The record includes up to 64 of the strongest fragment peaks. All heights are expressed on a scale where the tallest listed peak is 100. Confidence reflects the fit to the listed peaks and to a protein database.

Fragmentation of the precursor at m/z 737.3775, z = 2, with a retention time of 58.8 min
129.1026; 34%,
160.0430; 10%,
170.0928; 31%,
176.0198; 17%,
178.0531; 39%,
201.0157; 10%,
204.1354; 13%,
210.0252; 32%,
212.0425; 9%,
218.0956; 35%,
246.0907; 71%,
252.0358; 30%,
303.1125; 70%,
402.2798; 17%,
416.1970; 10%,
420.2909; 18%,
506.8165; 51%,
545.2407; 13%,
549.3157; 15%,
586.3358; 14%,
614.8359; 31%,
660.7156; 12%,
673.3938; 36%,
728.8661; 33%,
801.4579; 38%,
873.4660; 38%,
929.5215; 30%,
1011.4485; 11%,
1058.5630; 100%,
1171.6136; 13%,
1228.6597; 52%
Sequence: NMGIEQQAAEVRK - secure, 99%
PTMs: none; Chemical formula: C60H104N20O21S; Monoisotopic mass: 1472.7406 Da; Error: -0.1 ppm; Backbone bonds with an ion: 7 of 12; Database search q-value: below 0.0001; Taxon: Pseudomonas aeruginosa; Measured neutral mass: 1472.740 Da
Fragment matches: 129.1026 (y1-H2O) | 218.0956 (a2) | 246.0907 (b2) | 303.1125 (b3) | 402.2798 (y3) | 416.1970 (b4) | 545.2407 (b5) | 586.3358 (y10^2+) | 614.8359 (y11^2+) | 673.3938 (y6) | 728.8661 (precursor-NH3^2+) | 801.4579 (y7) | 929.5215 (y8) | 1058.5630 (y9) | 1228.6597 (y11)

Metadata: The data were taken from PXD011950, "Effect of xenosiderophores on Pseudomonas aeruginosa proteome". Sample from Pseudomonas aeruginosa PAO1. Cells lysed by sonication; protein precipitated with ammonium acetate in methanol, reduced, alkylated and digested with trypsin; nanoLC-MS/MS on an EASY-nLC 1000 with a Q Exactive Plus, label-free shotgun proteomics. The sample: strain: PAO1; material: cell lysate; medium: iron-starvation medium. The digestion used trypsin.